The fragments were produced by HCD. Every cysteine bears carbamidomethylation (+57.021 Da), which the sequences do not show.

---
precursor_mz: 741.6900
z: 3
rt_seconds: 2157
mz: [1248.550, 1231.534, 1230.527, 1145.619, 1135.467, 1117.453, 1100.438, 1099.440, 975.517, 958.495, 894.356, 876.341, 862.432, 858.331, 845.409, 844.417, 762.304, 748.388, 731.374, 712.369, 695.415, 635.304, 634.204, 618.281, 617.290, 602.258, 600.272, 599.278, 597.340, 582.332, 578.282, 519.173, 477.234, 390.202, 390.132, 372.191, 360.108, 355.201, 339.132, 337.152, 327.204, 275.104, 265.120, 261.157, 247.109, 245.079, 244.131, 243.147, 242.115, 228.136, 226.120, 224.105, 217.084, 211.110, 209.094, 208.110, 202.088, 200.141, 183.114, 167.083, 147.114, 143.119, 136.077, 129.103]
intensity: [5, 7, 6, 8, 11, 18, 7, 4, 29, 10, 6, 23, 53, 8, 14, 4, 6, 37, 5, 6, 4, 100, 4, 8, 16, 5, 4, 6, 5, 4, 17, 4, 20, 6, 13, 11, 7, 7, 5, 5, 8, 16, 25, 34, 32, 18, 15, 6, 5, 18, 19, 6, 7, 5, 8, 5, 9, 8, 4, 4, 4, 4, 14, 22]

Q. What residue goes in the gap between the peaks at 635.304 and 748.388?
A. The spacing of 113.084 matches leucine or isoleucine (L/I), whose residue mass is 113.084.

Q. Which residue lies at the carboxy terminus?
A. K (lysine).

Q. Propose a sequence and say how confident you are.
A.
1) EYDEDKNPSGIINLGTSENK (confidence 99%)

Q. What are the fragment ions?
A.
129.103	y1-18
136.077	imm(Y)
147.114	y1
200.141	internal-IN-28
217.084	internal-SE
224.105	internal-PSG-18
228.136	internal-IN
242.115	internal-PSG
243.147	y2-18
244.131	y2-17
245.079	internal-DE
261.157	y2
265.120	a2
275.104	b2-18
355.201	internal-PSGI
360.108	internal-DED
372.191	y3-18
390.132	b3-18
390.202	y3
477.234	y4
519.173	b4-18
578.282	y5
582.332	internal-PSGIIN
617.290	y6-18
618.281	y6-17
634.204	b5-18
635.304	y6
748.388	y7
762.304	b6-18
844.417	y8-18
845.409	y8-17
862.432	y8
876.341	b7-18
894.356	b7
958.495	y9-17
975.517	y9
1117.453	b10-18
1135.467	b10
1145.619	y11
1230.527	b11-18
1231.534	b11-18+i
1248.550	b11

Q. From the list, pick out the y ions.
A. y1, y2, y3, y4, y5, y6, y7, y8, y9 and y11.